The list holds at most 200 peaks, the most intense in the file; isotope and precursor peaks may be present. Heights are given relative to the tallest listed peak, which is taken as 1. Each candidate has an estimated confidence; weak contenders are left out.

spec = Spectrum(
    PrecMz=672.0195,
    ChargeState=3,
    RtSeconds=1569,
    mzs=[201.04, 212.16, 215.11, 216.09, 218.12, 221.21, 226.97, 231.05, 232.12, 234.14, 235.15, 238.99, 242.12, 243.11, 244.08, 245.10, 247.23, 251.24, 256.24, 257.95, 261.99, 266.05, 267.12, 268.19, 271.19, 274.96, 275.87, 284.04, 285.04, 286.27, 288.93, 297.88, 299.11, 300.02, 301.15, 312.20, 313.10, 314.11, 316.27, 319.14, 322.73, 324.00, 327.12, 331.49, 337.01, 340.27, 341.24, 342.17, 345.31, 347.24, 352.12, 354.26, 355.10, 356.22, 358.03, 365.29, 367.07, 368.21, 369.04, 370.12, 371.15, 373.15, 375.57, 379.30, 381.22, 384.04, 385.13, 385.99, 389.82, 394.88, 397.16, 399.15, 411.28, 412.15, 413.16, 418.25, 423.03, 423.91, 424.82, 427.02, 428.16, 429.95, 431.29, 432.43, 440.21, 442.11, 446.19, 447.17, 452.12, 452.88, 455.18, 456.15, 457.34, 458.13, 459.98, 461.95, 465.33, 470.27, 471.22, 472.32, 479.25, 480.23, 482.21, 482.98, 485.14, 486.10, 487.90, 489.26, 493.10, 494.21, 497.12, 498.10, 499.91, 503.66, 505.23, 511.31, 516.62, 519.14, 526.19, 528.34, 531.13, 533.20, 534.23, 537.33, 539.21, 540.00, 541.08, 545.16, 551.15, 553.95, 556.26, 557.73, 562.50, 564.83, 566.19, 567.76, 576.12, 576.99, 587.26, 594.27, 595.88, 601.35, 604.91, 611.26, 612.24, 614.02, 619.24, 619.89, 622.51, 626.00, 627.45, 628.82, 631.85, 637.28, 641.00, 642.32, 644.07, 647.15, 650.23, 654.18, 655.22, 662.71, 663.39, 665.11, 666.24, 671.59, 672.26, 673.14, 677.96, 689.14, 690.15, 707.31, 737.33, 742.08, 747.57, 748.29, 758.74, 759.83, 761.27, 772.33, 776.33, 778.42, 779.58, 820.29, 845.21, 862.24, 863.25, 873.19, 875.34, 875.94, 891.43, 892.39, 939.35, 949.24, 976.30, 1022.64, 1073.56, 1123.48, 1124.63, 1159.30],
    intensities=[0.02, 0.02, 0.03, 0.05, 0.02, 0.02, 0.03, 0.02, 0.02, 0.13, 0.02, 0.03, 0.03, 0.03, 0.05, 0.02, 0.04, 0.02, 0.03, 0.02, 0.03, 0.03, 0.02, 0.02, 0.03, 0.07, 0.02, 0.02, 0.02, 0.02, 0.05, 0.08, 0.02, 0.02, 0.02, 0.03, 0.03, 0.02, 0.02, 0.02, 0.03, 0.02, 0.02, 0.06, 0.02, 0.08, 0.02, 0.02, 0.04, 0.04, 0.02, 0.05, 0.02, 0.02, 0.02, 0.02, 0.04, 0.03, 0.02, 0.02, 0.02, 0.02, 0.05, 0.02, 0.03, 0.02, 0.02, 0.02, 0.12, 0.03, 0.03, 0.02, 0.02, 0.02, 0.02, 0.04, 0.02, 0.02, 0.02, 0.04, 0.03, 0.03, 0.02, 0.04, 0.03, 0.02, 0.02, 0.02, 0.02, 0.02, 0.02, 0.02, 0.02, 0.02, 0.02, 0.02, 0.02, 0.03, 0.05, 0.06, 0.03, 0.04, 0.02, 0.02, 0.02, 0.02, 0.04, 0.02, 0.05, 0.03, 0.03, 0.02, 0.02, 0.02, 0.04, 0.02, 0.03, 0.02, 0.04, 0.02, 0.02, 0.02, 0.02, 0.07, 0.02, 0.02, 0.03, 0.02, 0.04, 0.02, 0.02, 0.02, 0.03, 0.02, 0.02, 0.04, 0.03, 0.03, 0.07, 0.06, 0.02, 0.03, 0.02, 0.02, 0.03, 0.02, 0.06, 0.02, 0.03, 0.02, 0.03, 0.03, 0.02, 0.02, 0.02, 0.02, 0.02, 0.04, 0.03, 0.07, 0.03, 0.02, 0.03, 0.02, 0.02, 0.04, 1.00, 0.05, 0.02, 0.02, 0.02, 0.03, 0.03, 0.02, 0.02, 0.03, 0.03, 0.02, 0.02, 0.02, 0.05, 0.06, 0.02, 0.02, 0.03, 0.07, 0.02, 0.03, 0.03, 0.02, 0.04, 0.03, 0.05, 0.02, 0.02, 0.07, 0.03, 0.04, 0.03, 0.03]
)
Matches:
  KVGAHTIALTC[+57.0215]NENSAISK	99%
Elemental formula: C84H144N26O29S
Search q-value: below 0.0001
Taxon: Bacillus subtilis
Stretches of unproven order: K1-H5, T10-C11, S18-K19
Explained peaks: {"234.14": "y2+", "347.24": "y3+", "418.25": "y4+", "505.23": "y5+", "619.24": "y6+", "748.29": "y7+", "862.24": "y8+", "1123.48": "y10+", "654.18": "y12++", "493.10": "b5+", "247.23": "b5++", "594.27": "b6+", "707.31": "b7+", "354.26": "b7++", "778.42": "b8+", "389.82": "b8++", "297.88": "b6++ or b9+++", "779.58": "b8+ isotope", "863.25": "y8+ isotope", "1124.63": "y10+ isotope"}

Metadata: Sample: Bacillus subtilis subsp. subtilis NCIB 3610 = ATCC 6051 = DSM 10. Digest: trypsin. The peptide ions were fragmented by HCD. Low-resolution MS/MS; allow 0.5 m/z on fragment masses.